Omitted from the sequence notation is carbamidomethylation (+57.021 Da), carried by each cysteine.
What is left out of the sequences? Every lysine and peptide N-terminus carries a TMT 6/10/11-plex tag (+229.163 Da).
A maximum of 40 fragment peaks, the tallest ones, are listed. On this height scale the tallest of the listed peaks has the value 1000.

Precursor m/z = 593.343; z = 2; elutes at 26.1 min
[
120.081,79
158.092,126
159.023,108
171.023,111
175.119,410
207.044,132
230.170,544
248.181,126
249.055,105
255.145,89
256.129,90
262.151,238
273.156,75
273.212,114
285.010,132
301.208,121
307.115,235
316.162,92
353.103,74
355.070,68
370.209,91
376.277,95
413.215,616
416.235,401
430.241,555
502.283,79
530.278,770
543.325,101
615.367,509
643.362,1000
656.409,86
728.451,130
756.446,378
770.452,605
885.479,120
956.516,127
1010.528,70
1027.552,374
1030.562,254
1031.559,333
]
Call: ADNLIPGTR (99%)
PTMs: only the fixed ones | Intensity explained: 70% | Cleavages seen: 6 of 8 | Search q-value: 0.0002 | Measured neutral mass: 1184.671 Da
Ion assignments:
158.092 → y1-NH3+
175.119 → y1+
230.170 → cleaved tag
256.129 → int(PGT)
273.212 → a1+
301.208 → b1+
316.162 → y3-NH3+
413.215 → y4-NH3+
416.235 → b2+
430.241 → y4+
502.283 → a3+
530.278 → b3+
543.325 → y5+
615.367 → a4+
643.362 → b4+
656.409 → y6+
728.451 → a5+
756.446 → b5+
770.452 → y7+
885.479 → y8+

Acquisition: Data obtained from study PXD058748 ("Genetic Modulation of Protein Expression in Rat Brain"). Organism of origin: Rattus norvegicus. Sample details: material: whole brain. Proteolysis was carried out with trypsin. For these measurements the instrument was Orbitrap Fusion and fragmentation was done by HCD.